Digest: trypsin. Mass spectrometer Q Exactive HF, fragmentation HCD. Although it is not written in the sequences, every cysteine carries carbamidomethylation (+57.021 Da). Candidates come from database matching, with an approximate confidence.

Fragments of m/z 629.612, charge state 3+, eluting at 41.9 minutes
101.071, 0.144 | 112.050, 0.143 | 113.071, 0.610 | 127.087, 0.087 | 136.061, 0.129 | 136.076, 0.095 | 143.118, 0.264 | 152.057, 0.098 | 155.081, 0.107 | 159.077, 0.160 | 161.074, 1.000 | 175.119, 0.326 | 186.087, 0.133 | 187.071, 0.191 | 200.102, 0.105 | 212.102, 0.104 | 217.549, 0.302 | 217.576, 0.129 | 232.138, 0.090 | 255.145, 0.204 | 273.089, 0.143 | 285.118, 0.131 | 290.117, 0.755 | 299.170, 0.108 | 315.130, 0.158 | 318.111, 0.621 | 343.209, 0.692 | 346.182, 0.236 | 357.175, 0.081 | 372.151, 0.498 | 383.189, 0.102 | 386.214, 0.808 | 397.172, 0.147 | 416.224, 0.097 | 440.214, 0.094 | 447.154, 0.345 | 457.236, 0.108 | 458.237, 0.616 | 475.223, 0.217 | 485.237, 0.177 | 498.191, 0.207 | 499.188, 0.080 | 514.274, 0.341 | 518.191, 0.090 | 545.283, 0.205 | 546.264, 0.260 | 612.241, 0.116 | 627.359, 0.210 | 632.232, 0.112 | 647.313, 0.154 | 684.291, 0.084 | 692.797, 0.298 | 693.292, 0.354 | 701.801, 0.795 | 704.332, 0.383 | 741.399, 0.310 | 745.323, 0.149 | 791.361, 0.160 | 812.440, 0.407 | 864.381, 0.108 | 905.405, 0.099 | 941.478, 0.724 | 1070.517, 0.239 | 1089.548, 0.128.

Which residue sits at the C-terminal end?
R, arginine.

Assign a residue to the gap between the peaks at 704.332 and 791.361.
Gap: 87.029 | Match: serine (S) | Residue mass: 87.032

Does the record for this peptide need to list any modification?
No, none to report.

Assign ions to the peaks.
y16^2	701.801
b4	372.151
y7	704.332
y16-17^2	693.292
y1	175.119
y16-18^2	692.797
y5	546.264
y3	346.182
y4	475.223
b2	187.071
b5	485.237
y8	791.361
a2	159.077
b3	315.130
y6	647.313
Q immonium	101.071
internal QGL	299.170
internal PGG	212.102
y9	905.405
y2	232.138

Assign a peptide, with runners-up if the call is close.
DAQGLPGGGGGDNSGTAENGR (99%)

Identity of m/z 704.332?
The peak at m/z 704.332 is the ion y7, which here means the last 7 residues (GTAENGR), charge 1+.

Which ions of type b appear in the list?
b2, b3, b4 and b5.

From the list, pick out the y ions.
y1, y2, y3, y4, y5, y6, y7, y8, y9 and y16.

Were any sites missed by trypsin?
No.